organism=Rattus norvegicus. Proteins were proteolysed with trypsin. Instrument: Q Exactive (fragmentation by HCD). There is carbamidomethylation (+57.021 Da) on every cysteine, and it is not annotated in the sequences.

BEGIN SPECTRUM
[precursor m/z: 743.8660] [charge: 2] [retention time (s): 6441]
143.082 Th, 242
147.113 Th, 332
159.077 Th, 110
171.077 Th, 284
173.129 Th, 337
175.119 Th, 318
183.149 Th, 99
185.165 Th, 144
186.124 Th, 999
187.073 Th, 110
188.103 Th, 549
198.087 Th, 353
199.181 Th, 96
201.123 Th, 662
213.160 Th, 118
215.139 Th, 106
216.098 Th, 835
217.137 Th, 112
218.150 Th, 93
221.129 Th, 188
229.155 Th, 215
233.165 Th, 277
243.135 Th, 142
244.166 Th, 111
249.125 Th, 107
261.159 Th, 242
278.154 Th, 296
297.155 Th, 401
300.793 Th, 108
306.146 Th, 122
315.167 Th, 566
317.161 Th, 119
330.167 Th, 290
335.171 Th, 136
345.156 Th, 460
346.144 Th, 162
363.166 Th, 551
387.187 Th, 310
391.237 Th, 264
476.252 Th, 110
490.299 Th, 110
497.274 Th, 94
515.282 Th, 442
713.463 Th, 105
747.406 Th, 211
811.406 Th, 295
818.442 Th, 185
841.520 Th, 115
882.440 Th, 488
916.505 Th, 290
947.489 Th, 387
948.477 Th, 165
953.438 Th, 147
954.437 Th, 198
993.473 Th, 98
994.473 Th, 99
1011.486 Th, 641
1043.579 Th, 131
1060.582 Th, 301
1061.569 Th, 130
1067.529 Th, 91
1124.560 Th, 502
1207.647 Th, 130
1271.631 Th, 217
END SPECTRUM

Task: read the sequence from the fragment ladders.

The neutral mass is 1485.717 Da for the 2+ precursor at m/z 743.8660.

With water plus a proton (19.018) as the starting point, the y ladder from the C-terminus reads:
y1 147.113: +128.095 = K
y2 278.154: +131.041 = M
y3 391.237: +113.083 = L/I
y4 490.299: +99.062 = V
y? 811.406: +321.107 = a gap of unknown composition
y? 882.440: +71.034 = A
y? 1011.486: +129.046 = E
y? 1124.560: +113.074 = L/I
y? 1271.631: +147.071 = F
Step from the final y ion to the whole peptide (MH+): 215.09 = a gap consistent with N + T, or Q + S

Starting from a proton (1.007), the b series reads from the N-terminus:
b2 216.098: +215.091 = a gap consistent with N + T, or Q + S
b3 363.166: +147.068 = F
b4 476.252: +113.086 = L/I

Result: [gap 215.091]FLEA[gap 321.107]VLMK, incomplete where a mass is shown. Each L may be isoleucine.

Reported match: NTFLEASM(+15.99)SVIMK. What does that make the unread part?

215.091 Da is NT, whose residues add up to 215.091.
321.107 Da is SM(+15.99)S, whose residues add up to 321.099.
The whole peptide comes to 1485.721 Da, against 1485.717 measured.

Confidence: high, 99%
Peak identities: 216.098 is b2; 1011.486 is y9; 363.166 is b3; 188.103 is a2; 1124.560 is y10; 882.440 is y8; 345.156 is b3-H2O; 947.489 is y9-CH4SO; 198.087 is b2-H2O; 147.113 is y1; 278.154 is y2; 811.406 is y7; 391.237 is y3; 1271.631 is y11; 747.406 is y7-CH4SO; 818.442 is y8-CH4SO; 346.144 is b3-NH3; 335.171 is a3; 490.299 is y4; 476.252 is b4; 994.473 is y9-NH3; 993.473 is y9-H2O